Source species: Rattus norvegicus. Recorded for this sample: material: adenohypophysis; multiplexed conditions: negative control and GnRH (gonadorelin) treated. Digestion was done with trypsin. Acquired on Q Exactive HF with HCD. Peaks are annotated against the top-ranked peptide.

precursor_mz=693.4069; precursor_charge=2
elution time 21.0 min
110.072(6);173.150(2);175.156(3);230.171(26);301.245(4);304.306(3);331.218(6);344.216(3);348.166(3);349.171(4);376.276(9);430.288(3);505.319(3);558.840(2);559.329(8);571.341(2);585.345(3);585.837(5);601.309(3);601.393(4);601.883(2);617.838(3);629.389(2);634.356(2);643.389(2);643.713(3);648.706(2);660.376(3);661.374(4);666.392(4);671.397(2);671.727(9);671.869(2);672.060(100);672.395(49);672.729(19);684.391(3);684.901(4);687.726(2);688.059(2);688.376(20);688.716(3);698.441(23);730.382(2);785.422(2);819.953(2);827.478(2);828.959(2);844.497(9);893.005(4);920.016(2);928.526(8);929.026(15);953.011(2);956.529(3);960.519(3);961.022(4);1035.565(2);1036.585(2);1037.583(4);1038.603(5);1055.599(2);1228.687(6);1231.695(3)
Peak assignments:
m/z 230.171: cleaved tag
m/z 331.218: b1
m/z 376.276: y1
m/z 430.288: b2
m/z 559.329: b3
m/z 601.393: y3
m/z 660.376: a4
m/z 684.391: prec-H2O(2+)
m/z 684.901: prec-NH3(2+)
m/z 688.376: b4
m/z 698.441: y4
m/z 785.422: b5
m/z 827.478: y5
m/z 956.529: y6
m/z 1037.583: y7-H2O
m/z 1055.599: y7
Sequence: (tmt)-TVEEPPQK(tmt) [0.99]
PTMs: a TMT 6/10/11-plex tag on the N-terminus and a TMT 6/10/11-plex tag on K8
Chemical formula: C56[13C]8H106N12[15N]2O19
Calculated monoisotopic mass: 1384.7968 Da
Intensity explained: 28%
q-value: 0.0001
Stretches of unproven order: P6-Q7